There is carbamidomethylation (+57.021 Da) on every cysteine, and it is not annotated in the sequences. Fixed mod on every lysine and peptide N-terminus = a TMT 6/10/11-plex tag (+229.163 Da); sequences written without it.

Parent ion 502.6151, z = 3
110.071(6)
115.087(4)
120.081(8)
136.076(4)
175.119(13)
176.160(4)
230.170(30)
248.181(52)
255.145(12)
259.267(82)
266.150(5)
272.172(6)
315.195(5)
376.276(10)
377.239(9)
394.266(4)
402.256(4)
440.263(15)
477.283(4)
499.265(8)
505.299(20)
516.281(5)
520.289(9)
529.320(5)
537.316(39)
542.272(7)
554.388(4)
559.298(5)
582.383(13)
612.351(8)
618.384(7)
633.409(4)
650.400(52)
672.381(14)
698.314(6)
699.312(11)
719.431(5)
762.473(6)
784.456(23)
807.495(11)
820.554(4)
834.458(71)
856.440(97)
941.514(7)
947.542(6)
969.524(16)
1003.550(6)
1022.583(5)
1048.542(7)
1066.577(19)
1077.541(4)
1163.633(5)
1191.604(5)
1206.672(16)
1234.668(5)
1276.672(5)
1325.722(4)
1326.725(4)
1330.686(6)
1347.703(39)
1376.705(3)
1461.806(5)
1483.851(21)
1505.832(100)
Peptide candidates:
1. FQLTDIPPAPR and a sodium ion in place of a proton (+21.982 Da), position not fixed by the fragments (confidence 0.90)
From protein: Chaperone protein DnaK (dnaK, P17820)
Position in protein: 427-437
Taxon: Bacillus subtilis
Assignments: immonium F 120.081, y1 175.119, cleaved tag 230.170, y2-NH3 255.145, internal PPA 266.150, y2 272.172, b1 377.239, y4 440.263, b2 505.299, y5-NH3 520.289, y5 537.316, b3 618.384, y6 650.400, b4 719.431, b5 856.440, b6 969.524, b7 1066.577, b8 1163.633, a9 1206.672, b9 1234.668, prec 1505.832

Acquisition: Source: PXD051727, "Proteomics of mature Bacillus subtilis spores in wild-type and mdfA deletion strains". The sample is from Bacillus subtilis PY79. Sample conditions: strain: PY79; material: mature spores; extract: high pH reversed-phase peptide fraction; fraction: 5. Enzyme used for proteolysis: trypsin. Mass spectrometer used: Orbitrap Fusion.